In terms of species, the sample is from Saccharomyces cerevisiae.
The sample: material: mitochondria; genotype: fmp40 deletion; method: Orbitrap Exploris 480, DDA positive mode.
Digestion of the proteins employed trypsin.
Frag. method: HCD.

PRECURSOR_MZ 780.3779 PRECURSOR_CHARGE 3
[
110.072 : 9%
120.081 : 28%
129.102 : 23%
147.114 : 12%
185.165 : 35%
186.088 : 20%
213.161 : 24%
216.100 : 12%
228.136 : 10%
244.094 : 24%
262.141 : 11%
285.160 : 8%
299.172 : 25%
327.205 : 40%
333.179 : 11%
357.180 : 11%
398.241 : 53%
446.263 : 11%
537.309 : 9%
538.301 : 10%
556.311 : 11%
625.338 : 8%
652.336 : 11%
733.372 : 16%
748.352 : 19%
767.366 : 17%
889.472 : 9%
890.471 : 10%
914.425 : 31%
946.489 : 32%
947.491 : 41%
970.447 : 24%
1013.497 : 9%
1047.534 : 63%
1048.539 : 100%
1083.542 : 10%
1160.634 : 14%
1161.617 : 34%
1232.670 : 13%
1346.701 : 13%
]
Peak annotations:
147.114  y1
262.141  y2
537.309  y4
652.336  y5
767.366  y6
914.425  y7
1013.497  y8
1048.539  y18 2+
244.094  b2
357.180  b3
556.311  b5
970.447  b9
1083.542  b10
129.102  y1-H2O
538.301  b5-H2O
216.100  a2
120.081  F immonium
Ranked matches: {"NELKAPDSDINEVFN[Deamidated]DFKDK": "99%"}
Modified residues: deamidation on N15
Matched intensity: 40%
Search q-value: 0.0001
Taxon: Saccharomyces cerevisiae
Precursor neutral mass: 2338.112 Da
Residues the ladder does not order: N1-E2, K4-A5, P6-D9, N11-E12, F17-K18